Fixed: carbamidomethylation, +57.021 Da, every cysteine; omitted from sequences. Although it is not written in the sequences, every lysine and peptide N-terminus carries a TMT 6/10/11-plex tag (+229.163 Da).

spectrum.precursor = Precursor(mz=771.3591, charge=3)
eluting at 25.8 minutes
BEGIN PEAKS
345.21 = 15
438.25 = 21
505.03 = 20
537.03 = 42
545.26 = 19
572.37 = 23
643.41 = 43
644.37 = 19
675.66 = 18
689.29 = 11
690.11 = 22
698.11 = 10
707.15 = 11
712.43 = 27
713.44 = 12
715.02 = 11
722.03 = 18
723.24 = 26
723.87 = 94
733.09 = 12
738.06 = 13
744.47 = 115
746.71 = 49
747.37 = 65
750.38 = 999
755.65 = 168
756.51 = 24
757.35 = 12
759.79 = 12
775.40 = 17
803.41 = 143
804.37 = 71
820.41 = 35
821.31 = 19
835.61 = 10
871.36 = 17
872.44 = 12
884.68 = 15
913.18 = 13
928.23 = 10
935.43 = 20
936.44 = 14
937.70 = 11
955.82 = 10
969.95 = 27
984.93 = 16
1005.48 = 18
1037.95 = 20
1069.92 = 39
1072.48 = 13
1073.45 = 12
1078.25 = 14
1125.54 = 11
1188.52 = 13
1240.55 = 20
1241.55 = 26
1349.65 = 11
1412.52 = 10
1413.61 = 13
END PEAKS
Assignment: DLGGACPPQDHDM[Oxidation]QGLAER, probability 99%
PTMs: oxidation on M13 | Calculated mass: 2311.0524 Da | Explained intensity: 22% | Bond coverage: 6 of 18 | Protein match: Serine/threonine-protein kinase D2 (PRKD2, Q9BZL6) | Species: Homo sapiens | Neutral mass: 2311.055 Da
Peak annotations: 537.03 (y9 2+), 572.37 (b4), 643.41 (b5), 644.37 (b5 isotope), 755.65 (y13 2+), 803.41 (b6), 804.37 (b6 isotope), 935.43 (y8), 936.44 (y8 isotope), 1072.48 (y9), 1125.54 (b9), 1240.55 (b10)

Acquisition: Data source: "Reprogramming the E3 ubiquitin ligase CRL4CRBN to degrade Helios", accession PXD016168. The sample originates from Homo sapiens. The sample: run type: fraction series; strain: Jurkat; material: cells; health: T-cell acute lymphoblastic leukemia cell line; time: 4 hours; tmt channels: vehicle (DMSO) x3, ALV1 1 µM, ALV2 1 µM; fraction: 6. Proteolysis was carried out with trypsin. Instrument: Orbitrap Fusion Lumos, CID. Low-resolution MS/MS; allow 0.5 m/z on fragment masses.